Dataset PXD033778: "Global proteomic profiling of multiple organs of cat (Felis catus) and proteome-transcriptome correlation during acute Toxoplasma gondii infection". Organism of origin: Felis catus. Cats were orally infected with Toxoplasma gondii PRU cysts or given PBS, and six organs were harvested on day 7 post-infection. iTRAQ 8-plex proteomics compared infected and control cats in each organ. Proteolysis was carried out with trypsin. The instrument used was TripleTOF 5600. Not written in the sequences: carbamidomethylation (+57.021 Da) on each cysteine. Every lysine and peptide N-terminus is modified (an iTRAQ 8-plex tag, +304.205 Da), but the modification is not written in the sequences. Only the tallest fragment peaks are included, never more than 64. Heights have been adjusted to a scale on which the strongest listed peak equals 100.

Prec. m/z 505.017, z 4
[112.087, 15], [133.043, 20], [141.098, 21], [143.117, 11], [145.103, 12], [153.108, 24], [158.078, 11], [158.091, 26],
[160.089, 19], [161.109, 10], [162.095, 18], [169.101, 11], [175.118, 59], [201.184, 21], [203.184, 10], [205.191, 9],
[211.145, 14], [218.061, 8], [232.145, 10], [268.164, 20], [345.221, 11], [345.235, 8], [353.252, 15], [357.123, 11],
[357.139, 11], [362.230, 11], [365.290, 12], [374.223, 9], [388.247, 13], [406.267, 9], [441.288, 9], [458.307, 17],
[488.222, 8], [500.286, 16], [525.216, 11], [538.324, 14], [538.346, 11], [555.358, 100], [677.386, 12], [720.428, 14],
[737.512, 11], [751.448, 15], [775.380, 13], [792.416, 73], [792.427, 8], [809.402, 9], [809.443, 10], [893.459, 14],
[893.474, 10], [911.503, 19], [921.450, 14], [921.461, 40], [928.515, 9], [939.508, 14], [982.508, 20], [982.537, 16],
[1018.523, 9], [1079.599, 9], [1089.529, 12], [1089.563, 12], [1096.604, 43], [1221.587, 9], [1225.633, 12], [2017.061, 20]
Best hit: TRDDEPACGRPLGIR
Probability: 99%
Modifications: only the fixed ones
Bond coverage: 10 of 14
Taxon: Felis catus
Order not fixed by the main ion series: R2-D3, C8-R10, G13-I14
Assigned peaks:
mz,ion
555.358,y(5)
792.416,b(4)
175.118,y(1)
1096.604,y(10)
921.461,b(5)
158.091,y(1)-NH3
2017.061,precursor
133.043,C(cam) immonium
268.164,internal-PLG
911.503,y(8)-NH3
458.307,y(4)
982.537,y(9)-NH3
500.286,y(9)^2
751.448,y(7)-NH3
112.087,R-NH3 immonium
893.459,a(5)
211.145,internal-PL
775.380,b(4)-NH3
677.386,b(3)
1225.633,y(11)
1089.563,b(7)
345.221,y(3)
928.515,y(8)
1018.523,b(6)
1079.599,y(10)-NH3
406.267,b(1)
441.288,y(4)-NH3
218.061,internal-CG